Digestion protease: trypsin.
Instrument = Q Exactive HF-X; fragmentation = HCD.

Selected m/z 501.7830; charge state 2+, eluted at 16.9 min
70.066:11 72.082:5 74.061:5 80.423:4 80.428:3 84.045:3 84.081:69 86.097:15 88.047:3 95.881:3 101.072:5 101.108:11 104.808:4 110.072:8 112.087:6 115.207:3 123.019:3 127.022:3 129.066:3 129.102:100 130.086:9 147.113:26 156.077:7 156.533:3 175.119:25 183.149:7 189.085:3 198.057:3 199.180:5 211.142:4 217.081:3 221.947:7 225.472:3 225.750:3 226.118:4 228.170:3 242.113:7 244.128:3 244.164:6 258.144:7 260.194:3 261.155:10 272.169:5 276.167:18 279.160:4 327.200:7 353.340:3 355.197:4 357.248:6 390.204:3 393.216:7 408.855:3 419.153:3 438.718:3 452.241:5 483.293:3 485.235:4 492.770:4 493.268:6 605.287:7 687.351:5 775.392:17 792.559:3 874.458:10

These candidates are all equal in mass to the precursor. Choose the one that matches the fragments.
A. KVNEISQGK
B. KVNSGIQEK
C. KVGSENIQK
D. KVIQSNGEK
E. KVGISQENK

KVGISQENK, choice E. Tally of matched b and y ions: 4 for A, 4 for B, 4 for C, 4 for D and 6 for E.

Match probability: 0.99
Assignments: 72.082 is immonium V, 84.045 is immonium E-H2O, 84.081 is immonium K-NH3, 86.097 is immonium L/I, 101.072 is immonium Q, 101.108 is a1, 129.102 is y1-H2O, 130.086 is y1-NH3, 147.113 is y1, 211.142 is b2-NH3, 228.170 is b2, 244.128 is y2-NH3, 258.144 is int. GIS, 261.155 is y2, 493.268 is precursor-NH3^2, 605.287 is y5, 775.392 is y7, 874.458 is y8